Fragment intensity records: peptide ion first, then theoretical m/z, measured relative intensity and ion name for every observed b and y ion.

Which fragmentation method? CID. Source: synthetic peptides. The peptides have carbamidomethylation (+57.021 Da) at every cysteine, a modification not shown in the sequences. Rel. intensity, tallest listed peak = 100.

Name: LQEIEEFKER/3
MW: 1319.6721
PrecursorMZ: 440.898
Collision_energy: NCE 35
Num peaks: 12
242.150 24 b2
290.166 12 y4++
304.162 1 y2
354.687 2 y5++
371.193 4 b3
419.209 4 y6++
432.257 1 y3
475.751 17 y7++
540.272 100 y8++
579.325 1 y4
604.301 35 y9++
742.362 1 b6

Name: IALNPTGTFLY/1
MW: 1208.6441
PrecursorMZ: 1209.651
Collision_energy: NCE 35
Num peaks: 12
442.234 1 y3
509.308 1 b5
600.303 5 y5
610.356 6 b6
667.377 6 b7
701.350 2 y6
768.425 16 b8
798.403 100 y7
912.446 27 y8
915.493 64 b9
1025.530 10 y9
1028.578 78 b10

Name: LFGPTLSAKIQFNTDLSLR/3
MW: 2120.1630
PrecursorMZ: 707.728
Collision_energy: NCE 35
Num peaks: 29
261.160 4 b2
318.181 2 b3
375.235 2 y3
483.256 2 y8++
488.319 6 y4
514.811 1 b10++
516.282 2 b5
547.285 2 y9++
578.840 2 b11++
603.346 5 y5
629.366 7 b6
652.374 7 b12++
667.875 3 y11++
746.910 33 y13++
759.919 2 b14++
787.435 5 b8
803.452 11 y14++
817.433 4 b15++
818.437 5 y7
853.975 7 y15++
873.975 3 b16++
902.502 24 y16++
915.530 2 b9
917.491 2 b17++
931.013 100 y17++
965.505 7 y8
1004.547 7 y18++
1028.614 2 b10
1093.564 2 y9

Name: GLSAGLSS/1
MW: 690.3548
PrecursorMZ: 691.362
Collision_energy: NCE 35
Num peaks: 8
258.145 1 b3
329.182 8 b4
363.187 3 y4
386.203 9 b5
434.225 11 y5
499.287 100 b6
521.257 24 y6
586.320 79 b7

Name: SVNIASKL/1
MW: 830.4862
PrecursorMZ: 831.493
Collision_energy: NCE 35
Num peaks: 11
260.197 8 y2
301.151 54 b3
347.229 50 y3
414.235 83 b4
418.266 62 y4
485.272 99 b5
531.350 28 y5
572.304 100 b6
645.393 65 y6
700.399 62 b7
744.461 2 y7

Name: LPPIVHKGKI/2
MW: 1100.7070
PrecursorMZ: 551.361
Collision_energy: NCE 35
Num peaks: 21
211.144 12 b2
260.197 3 y2
308.197 2 b3
317.218 3 y3
329.208 1 b6++
393.255 2 b7++
421.281 4 b4
421.766 2 b8++
445.313 5 y4
446.292 32 y8++
485.813 34 b9++
494.819 100 y9++
520.349 7 b5
582.372 7 y5
657.408 3 b6
681.441 6 y6
785.503 3 b7
794.525 2 y7
842.525 2 b8
891.577 59 y8
988.630 1 y9

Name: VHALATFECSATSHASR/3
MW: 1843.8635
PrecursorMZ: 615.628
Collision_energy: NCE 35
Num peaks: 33
235.627 1 y4++
237.135 13 b2
246.650 9 b5++
262.151 1 y2
279.143 1 y5++
308.172 9 b3
333.188 3 y3
370.708 2 b7++
408.702 2 y8++
421.256 3 b4
435.229 2 b8++
470.247 32 y4
488.717 6 y9++
492.293 5 b5
553.238 4 y10++
557.279 6 y5
558.761 3 b10++
593.341 6 b6
594.279 2 b11++
626.772 3 y11++
658.327 9 y6
677.296 13 y12++
712.815 21 y13++
729.364 5 y7
740.409 2 b7
769.357 24 y14++
792.367 2 b15++
804.875 100 y15++
816.396 7 y8
869.452 3 b8
976.427 4 y9
1029.482 2 b9
1105.469 1 y10

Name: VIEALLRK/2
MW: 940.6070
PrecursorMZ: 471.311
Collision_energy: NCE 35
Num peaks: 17
147.113 7 y1
213.160 27 b2
300.713 1 y5++
303.214 9 y2
342.202 10 b3
365.235 38 y6++
398.258 9 b7++
413.239 10 b4
416.298 20 y3
421.777 36 y7++
526.324 6 b5
529.382 21 y4
600.419 42 y5
639.408 2 b6
729.462 100 y6
795.509 16 b7
842.546 3 y7

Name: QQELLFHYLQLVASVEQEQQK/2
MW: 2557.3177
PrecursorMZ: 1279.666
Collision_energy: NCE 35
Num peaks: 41
386.167 4 b3
403.230 2 y3
499.251 2 b4
532.273 7 y4
573.293 1 y10++
660.331 17 y5
759.404 2 b6
789.374 32 y6
792.433 2 b13++
835.949 2 b14++
888.442 19 y7
896.462 7 b7
900.468 15 y15++
950.004 1 b16++
974.002 6 y16++
975.474 53 y8
1014.033 2 b17++
1030.544 11 y17++
1046.511 100 y9
1059.526 8 b8
1078.555 2 b18++
1087.086 19 y18++
1142.584 5 b19++
1145.580 48 y10
1151.608 12 y19++
1172.610 12 b9
1206.613 18 b20++
1215.637 10 y20++
1258.664 31 y11
1300.668 6 b10
1386.722 25 y12
1413.753 11 b11
1499.806 34 y13
1512.821 18 b12
1583.858 10 b13
1662.870 35 y14
1670.890 2 b14
1769.958 2 b15
1799.929 26 y15
1899.001 4 b16
1946.997 14 y16

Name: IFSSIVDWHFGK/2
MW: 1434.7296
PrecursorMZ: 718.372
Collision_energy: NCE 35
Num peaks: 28
204.134 1 y2
261.160 13 b2
348.192 7 b3
351.203 15 y3
395.188 2 y6++
435.224 5 b4
444.722 2 y7++
488.262 16 y4
501.264 4 y8++
543.274 11 b9++
544.780 4 y9++
548.308 11 b5
588.296 68 y10++
645.319 3 b11++
647.376 7 b6
661.830 34 y11++
674.341 49 y5
762.403 16 b7
789.368 50 y6
888.436 100 y7
948.483 3 b8
1001.520 24 y8
1085.542 15 b9
1088.552 19 y9
1175.584 51 y10
1232.610 10 b10
1289.631 4 b11
1322.653 2 y11

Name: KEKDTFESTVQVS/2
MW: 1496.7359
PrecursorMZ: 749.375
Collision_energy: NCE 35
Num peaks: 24
258.145 1 b2
333.177 3 y3
386.240 3 b3
432.245 2 y4
439.716 1 b7++
483.232 5 b8++
501.267 3 b4
533.293 1 y5
583.290 6 b10++
602.314 6 b5
620.325 7 y6
620.806 5 y11++
647.320 37 b11++
685.328 10 y12++
696.854 100 b12++
878.425 20 b7
896.436 1 y8
965.457 7 b8
997.484 3 y9
1066.505 6 b9
1165.573 26 b10
1240.606 2 y11
1293.632 5 b11
1369.648 4 y12